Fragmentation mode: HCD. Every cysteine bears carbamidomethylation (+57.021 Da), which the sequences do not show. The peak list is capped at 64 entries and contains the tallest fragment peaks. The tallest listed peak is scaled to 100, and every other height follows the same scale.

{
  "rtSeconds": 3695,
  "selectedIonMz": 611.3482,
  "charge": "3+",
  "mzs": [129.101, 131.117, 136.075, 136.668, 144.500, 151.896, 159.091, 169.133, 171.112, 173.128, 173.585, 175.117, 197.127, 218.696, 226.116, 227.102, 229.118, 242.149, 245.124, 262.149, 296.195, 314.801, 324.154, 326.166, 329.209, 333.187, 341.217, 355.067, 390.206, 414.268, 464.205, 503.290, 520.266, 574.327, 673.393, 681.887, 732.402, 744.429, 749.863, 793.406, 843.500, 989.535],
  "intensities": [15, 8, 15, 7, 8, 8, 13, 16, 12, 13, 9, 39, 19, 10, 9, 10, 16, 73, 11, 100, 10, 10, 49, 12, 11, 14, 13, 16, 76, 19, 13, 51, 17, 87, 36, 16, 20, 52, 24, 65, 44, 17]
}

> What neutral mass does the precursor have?
The value is 1831.023 Da, the product of (m/z − 1.00728) and 3.

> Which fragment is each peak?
[(175.117, "y1 +R"), (262.149, "y2 +S"), (333.187, "y3 +A"), (390.206, "y4 +G"), (503.290, "y5 +L"), (574.327, "y6 +A"), (673.393, "y7 +V"), (744.429, "y8 +A"), (843.500, "y9 +V"), (681.887, "y14^2"), (242.149, "b2 +LQ"), (341.217, "b3 +V"), (793.406, "b7"), (989.535, "b9 +PV"), (245.124, "y2-NH3"), (169.133, "internal PV-CO"), (171.112, "internal VA"), (197.127, "internal PV"), (227.102, "internal EP"), (229.118, "internal VE"), (296.195, "internal PVV"), (324.154, "internal EPP"), (326.166, "internal VEP")]

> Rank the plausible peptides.
LQVEPPEPVVAVALGASR
Estimated probability: 0.99

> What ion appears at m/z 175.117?
m/z 175.117 = y1; the last residue (R), charge 1+.

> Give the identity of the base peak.
The peak at m/z 262.149 is the ion y2, which here means the last 2 residues (SR), charge 1+.

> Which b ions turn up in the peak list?
b2, b3, b7 and b9.

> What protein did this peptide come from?
Mucosal addressin cell adhesion molecule 1 (MADCAM1, Q13477), residues 26 to 43.